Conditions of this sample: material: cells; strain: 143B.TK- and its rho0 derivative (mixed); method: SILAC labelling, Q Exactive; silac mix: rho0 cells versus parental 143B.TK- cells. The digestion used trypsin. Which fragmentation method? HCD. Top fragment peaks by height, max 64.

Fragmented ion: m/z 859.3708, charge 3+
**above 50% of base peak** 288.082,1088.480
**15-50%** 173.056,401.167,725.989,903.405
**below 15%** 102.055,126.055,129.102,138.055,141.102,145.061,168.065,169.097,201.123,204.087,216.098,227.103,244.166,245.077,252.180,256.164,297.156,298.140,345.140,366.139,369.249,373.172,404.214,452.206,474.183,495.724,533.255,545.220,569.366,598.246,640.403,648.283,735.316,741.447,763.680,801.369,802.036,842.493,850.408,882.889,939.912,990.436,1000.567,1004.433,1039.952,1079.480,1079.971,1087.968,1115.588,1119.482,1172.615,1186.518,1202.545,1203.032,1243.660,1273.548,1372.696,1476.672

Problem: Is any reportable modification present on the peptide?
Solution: Yes, the peptide is modified: carbamylation on the N-terminus.

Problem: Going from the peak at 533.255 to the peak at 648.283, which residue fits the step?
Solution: The separation is 115.028, consistent with aspartate (D) at residue mass 115.027.

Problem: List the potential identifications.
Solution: (+43.01)-EDLPAENGETKTEESPASDEAGEK
Confidence in the match: 90%

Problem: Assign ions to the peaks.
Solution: 102.06 -> imm E; 129.10 -> y1-H2O; 141.10 -> int(PA-CO); 145.06 -> a1; 169.10 -> int(PA); 173.06 -> b1; 245.08 -> int(DE); 288.08 -> b2; 298.14 -> int(PAE); 373.17 -> a3; 401.17 -> b3; 404.21 -> y4; 452.21 -> y9^2; 495.72 -> y10^2; 533.26 -> y5; 598.25 -> int(PAENGE); 648.28 -> y6; 725.99 -> y21^3; 735.32 -> y7; 763.68 -> y22^3; 882.89 -> y17^2; 903.41 -> y9; 939.91 -> y18^2; 990.44 -> y10; 1004.43 -> y19^2; 1039.95 -> y20^2; 1079.48 -> y21-H2O^2; 1079.97 -> y21-NH3^2; 1088.48 -> y21^2; 1119.48 -> y11; 1202.55 -> y23^2